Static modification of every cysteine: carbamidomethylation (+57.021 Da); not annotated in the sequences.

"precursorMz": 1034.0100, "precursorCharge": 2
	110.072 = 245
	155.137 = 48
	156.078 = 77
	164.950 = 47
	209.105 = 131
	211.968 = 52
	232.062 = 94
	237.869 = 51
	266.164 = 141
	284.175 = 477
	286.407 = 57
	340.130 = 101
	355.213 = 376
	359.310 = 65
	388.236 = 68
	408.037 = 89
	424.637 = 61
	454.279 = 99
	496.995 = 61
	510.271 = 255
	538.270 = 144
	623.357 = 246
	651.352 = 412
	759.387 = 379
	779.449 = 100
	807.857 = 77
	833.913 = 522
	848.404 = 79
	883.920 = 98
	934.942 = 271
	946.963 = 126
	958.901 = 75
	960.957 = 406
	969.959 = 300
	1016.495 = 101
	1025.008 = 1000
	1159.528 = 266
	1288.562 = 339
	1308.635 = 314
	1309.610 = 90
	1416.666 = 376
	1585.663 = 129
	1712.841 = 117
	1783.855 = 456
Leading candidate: VVSDHLKENNGDSSMVAHK
Certainty: secure
Chemical formula: C85H139N27O31S
Matched intensity: 80%
Bonds covered: 11 of 18
Protein match: Protein phosphatase 1E (PPM1E, Q8WY54)
Position in protein: 449-467
Organism: Homo sapiens
Neutral mass: 2066.005 Da
Stretches of unproven order: S3-D4, N9-D12, S13-M15
Peak identities: parent-H2O++ = 1025.008, y15++ = 833.913, y2+ = 284.175, b17+ = 1783.855, b6+ = 651.352, b18++ = 960.957, y7+ = 759.387, y3+ = 355.213, y13+ = 1416.666, y12+ = 1288.562, b12+ = 1308.635, y17++ = 934.942, y11+ = 1159.528, a5+ = 510.271, a6+ = 623.357, imm. H = 110.072, b5+ = 538.270, y2-H2O+ = 266.164, int AH = 209.105, int SDH = 340.130, b7+ = 779.449, y4+ = 454.279, b17-NH3++ = 883.920, b16-NH3++ = 848.404

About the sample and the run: Sampled organism(s): Homo sapiens. enzyme=trypsin. Fragmentation used: HCD.